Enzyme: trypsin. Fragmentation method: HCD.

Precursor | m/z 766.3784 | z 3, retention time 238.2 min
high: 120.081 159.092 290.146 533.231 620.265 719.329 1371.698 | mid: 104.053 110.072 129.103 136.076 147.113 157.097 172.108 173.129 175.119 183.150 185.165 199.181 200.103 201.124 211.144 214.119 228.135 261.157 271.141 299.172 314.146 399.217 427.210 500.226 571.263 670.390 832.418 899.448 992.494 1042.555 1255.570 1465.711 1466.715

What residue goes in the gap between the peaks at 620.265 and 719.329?
A residue mass of 99.068, that of valine (V), matches the observed gap of 99.064.

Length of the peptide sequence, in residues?
Residue count: 21.

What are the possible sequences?
[+43.0058]-GVNWAAFHPTMPLIVSGADDR (high)

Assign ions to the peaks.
{"175.119": "y(1)", "290.146": "y(2)", "533.231": "y(5)", "620.265": "y(6)", "719.329": "y(7)", "832.418": "y(8)", "1042.555": "y(10)", "1371.698": "y(13)", "899.448": "y(17)^2+", "992.494": "y(18)^2+", "200.103": "b(2)", "314.146": "b(3)", "500.226": "b(4)", "571.263": "b(5)", "1255.570": "b(11)", "1465.711": "b(13)", "172.108": "a(2)", "183.150": "PL-CO internal", "211.144": "PL internal", "214.119": "VN internal", "427.210": "AAFH internal", "104.053": "imm(M)", "110.072": "imm(H)", "120.081": "imm(F)", "159.092": "imm(W)", "1466.715": "b(13) isotope"}

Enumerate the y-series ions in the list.
y1, y2, y5, y6, y7, y8, y10, y13, y17 and y18.